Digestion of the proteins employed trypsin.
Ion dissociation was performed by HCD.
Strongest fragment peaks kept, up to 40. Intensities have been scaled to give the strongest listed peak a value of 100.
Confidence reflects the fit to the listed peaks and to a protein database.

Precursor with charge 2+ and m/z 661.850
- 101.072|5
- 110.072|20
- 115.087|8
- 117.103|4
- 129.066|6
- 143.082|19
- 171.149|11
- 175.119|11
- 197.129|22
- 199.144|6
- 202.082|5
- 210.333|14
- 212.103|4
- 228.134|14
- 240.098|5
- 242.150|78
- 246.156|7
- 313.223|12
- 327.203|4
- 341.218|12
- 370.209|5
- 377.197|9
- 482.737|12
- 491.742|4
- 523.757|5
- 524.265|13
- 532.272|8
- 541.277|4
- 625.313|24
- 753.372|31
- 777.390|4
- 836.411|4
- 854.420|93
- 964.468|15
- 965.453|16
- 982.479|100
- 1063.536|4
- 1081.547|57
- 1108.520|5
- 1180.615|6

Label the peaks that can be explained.
- 101.072: imm. Q
- 115.087: a2
- 143.082: b2
- 171.149: VV-CO internal
- 175.119: y1
- 199.144: VV internal
- 228.134: VQ internal
- 242.150: b3
- 246.156: y2
- 313.223: a4
- 327.203: VVQ internal
- 341.218: b4
- 377.197: y3
- 482.737: y8-H2O++
- 491.742: y8++
- 524.265: y4
- 532.272: y9-H2O++
- 541.277: y9++
- 625.313: y5
- 753.372: y6
- 836.411: y7-H2O
- 854.420: y7
- 964.468: y8-H2O
- 965.453: y8-NH3
- 982.479: y8
- 1063.536: y9-H2O
- 1081.547: y9
- 1180.615: y10

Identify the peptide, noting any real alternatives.
AAVVQTQTFMAR - secure

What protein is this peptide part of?
Arrestin domain-containing protein 2 (ARRDC2, Q8TBH0), residues 219 to 230.

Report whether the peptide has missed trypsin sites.
The peptide contains none.